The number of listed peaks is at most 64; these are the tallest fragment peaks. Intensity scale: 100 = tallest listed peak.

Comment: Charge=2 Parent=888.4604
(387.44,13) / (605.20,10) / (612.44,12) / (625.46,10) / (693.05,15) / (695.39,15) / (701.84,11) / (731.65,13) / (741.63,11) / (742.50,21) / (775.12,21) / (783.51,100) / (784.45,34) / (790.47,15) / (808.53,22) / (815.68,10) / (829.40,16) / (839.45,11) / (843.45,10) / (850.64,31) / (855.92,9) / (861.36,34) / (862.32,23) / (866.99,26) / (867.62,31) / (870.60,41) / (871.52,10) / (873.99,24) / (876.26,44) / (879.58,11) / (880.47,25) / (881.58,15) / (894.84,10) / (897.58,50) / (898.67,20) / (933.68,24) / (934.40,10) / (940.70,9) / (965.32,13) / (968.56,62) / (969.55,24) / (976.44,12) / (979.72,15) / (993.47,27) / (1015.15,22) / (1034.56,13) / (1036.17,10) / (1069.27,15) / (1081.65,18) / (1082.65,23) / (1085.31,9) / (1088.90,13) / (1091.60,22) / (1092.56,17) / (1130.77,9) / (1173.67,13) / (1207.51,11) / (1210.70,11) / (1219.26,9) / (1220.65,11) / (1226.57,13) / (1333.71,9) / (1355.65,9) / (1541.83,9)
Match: YEVSSEIANPDAILVR
Confidence in the match: firm, 99%
Other candidates: none
Mods: none
Monoisotopic mass: 1774.9101 Da
Mass error: -2.2 ppm
Explained intensity: 42%
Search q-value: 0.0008
Explained peaks:
y7	783.51
y9	968.56
y8	897.58
b8-H2O	861.36
y7 M+1	784.45
b9	993.47
y9 M+1	969.55
b8-H2O M+1	862.32
b7	808.53
y14++	742.50
y8 M+1	898.67
y10	1081.65
y13++	693.05
b6	695.39
b7-H2O	790.47
y3	387.44
b9-NH3	976.44
y11	1210.70

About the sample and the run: Species in the dataset: Bathymodiolus thermophilus and Bathymodiolus azoricus. Conditions of this sample: material: gill tissue. Proteins were subjected to digestion with trypsin. Fragment tolerance: 0.5 m/z.